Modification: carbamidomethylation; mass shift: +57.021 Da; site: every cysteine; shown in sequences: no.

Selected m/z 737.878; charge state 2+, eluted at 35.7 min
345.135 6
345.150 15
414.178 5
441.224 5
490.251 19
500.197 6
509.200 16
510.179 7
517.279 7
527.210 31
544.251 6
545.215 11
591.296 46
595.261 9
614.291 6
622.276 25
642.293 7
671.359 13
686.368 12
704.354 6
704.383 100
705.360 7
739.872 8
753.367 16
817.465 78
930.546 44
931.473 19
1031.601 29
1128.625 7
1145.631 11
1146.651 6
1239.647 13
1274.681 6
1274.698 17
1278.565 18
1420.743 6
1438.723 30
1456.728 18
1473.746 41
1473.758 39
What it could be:
1) EAENTLLLTDEVK: 90%
Modifications: none; Elemental formula: C63H107N15O25; Calculated mass: 1473.7563 Da; Explained intensity: 53%; Organism: Caulobacter vibrioides
Assignments: y4 at 490.251 | b5-H2O at 527.210 | b5 at 545.215 | y5 at 591.296 | y6-H2O at 686.368 | y6 at 704.383 | b7-H2O at 753.367 | y7 at 817.465 | y8 at 930.546 | y9 at 1031.601 | y10-NH3 at 1128.625 | y10 at 1145.631 | y11 at 1274.681

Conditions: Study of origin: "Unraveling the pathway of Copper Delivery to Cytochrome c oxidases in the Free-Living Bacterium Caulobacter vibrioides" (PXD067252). The sample was prepared from Caulobacter vibrioides NA1000. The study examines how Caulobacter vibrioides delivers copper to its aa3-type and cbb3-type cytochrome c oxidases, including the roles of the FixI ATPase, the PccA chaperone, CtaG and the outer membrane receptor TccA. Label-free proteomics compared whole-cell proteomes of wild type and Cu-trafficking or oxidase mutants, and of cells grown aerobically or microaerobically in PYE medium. Experimental condition: strain: NA1000; material: whole cells. Enzyme: trypsin. Note that the instrument was timsTOF Pro.